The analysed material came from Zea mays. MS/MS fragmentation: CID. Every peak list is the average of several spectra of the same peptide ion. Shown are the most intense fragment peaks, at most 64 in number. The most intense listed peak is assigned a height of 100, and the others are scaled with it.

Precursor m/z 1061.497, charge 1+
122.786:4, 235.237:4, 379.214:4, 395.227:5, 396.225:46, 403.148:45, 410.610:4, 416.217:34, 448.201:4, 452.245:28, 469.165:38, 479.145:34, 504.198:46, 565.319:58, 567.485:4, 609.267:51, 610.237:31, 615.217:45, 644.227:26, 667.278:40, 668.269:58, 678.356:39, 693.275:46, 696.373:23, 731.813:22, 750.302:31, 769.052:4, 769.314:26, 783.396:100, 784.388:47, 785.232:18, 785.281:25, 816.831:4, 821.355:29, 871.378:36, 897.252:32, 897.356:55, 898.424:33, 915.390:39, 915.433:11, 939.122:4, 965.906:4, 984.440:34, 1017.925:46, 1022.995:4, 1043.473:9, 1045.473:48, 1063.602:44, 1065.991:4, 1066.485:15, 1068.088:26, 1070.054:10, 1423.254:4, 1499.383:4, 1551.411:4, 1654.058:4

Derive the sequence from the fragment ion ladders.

The precursor sits at m/z 1061.497 with charge 1+, so the neutral mass is 1060.490 Da.

For the y series, read from the C-terminus and start from water plus a proton (19.018):
y 395.227: +376.209 = an unread stretch
y 452.245: +57.018 = G
y 565.319: +113.074 = L/I
y 696.373: +131.054 = M
y 783.396: +87.023 = S
y 898.424: +115.028 = D
Final y -> MH+: 163.07 = Y

b series, N-terminal residue first, counted from a proton (1.007):
b 610.237: +609.230 = an unread stretch
b 667.278: +57.041 = G
b 915.390: +248.112 = possibly F + T (order not shown)
Remaining mass between the last b ion and MH+ - H2O: 128.10 = K

Together the steps give YDSMLG<gap 248.112>K, with each open stretch written as its mass. Read L as L or I.

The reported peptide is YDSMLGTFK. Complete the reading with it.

TF weighs 248.116, for the gap of 248.112.
The whole peptide comes to 1060.490 Da, against 1060.490 measured.

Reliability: 0.99
Matched peaks:
- 395.23: y3
- 452.25: y4
- 565.32: y5
- 696.37: y6
- 783.40: y7
- 898.42: y8
- 610.24: b5
- 667.28: b6
- 915.39: b8
- 678.36: y6-H2O
- 479.15: b4-H2O
- 750.30: b7-H2O
- 897.36: b8-H2O
- 1043.47: parent-H2O
- 784.39: y7 iso1